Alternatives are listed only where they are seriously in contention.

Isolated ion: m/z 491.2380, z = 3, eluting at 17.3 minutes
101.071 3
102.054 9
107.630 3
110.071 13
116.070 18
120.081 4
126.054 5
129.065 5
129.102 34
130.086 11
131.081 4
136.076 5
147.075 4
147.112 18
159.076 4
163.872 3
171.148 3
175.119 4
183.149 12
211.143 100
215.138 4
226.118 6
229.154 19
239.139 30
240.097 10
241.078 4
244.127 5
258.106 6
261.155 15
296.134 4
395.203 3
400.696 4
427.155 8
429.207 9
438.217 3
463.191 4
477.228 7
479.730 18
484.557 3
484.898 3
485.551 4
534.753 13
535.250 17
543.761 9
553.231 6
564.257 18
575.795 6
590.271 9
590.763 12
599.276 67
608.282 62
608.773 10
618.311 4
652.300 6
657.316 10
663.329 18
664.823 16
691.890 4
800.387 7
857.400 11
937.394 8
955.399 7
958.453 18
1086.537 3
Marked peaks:
| m/z | ion |
|---|---|
| 147.112 | y1 +K |
| 261.155 | y2 +N |
| 131.081 | y2++ |
| 477.228 | y4 +SE |
| 564.257 | y5 +S |
| 663.329 | y6 +V |
| 800.387 | y7 +H |
| 400.696 | y7++ |
| 857.400 | y8 +G |
| 429.207 | y8++ |
| 958.453 | y9 +T |
| 479.730 | y9++ |
| 543.761 | y10++ +Q |
| 608.282 | y11++ +E |
| 664.823 | y12++ +L |
| 129.102 | y1-H2O |
| 130.086 | y1-NH3 |
| 244.127 | y2-NH3 |
| 534.753 | y10-H2O++ |
| 535.250 | y10-NH3++ |
| 599.276 | y11-H2O++ |
| 239.139 | b2-H2O |
| 116.070 | a1 |
| 229.154 | a2 |
| 159.076 | int. TG |
| 240.097 | int. EQ-H2O |
| 258.106 | int. EQ |
| 296.134 | int. TGH |
| 395.203 | int. TGHV |
| 101.071 | immonium Q |
| 102.054 | immonium E |
| 110.071 | immonium H |
Hits:
1) [+42.0106]-TLEQTGHVSSENK [99%]
Molecular formula: C60H98N18O25
Matched intensity: 65%
Bond coverage: 11 of 12
Residues whose order the peaks leave open: S10-E11

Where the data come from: Sample from Homo sapiens. Peptides were generated by digestion with trypsin. The fragments were produced by HCD.